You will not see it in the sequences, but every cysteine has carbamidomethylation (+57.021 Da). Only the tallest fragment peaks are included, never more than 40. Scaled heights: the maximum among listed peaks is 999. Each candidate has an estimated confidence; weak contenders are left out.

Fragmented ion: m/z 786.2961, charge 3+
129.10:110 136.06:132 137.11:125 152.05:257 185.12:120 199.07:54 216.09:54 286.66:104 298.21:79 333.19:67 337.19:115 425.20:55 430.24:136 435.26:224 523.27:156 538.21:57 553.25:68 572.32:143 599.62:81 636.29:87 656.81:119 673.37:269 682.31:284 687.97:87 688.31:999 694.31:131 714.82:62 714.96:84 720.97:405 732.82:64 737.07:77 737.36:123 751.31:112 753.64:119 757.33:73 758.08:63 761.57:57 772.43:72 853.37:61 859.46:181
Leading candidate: R[+10.0083]EEQT[+79.9663]DT[+79.9663]S[+79.9663]DGESVTHHIR[+10.0083] [firm, 98%]
Elemental formula: C71[13C]12H136N21[15N]8O44P3
Theoretical neutral mass: 2355.8674 Da
Error: -0.4 ppm
Source protein: Guanine nucleotide-binding protein-like 1 (GNL1, P36915)
Residues: 44-61
Organism: Homo sapiens
Identified fragments: 185.12 y(1); 298.21 y(2); 435.26 y(3); 572.32 y(4); 286.66 y(4)++; 673.37 y(5); 337.19 y(5)++; 772.43 y(6); 859.46 y(7); 430.24 y(7)++; 523.27 y(9)++; 425.20 b(3); 553.25 b(4); 636.29 b(5)-H3PO4; 751.31 b(6)-H3PO4

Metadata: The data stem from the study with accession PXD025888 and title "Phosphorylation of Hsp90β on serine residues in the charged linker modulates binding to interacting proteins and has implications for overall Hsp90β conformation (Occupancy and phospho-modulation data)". The biological material was derived from Homo sapiens. Acquisition was done on Orbitrap Fusion.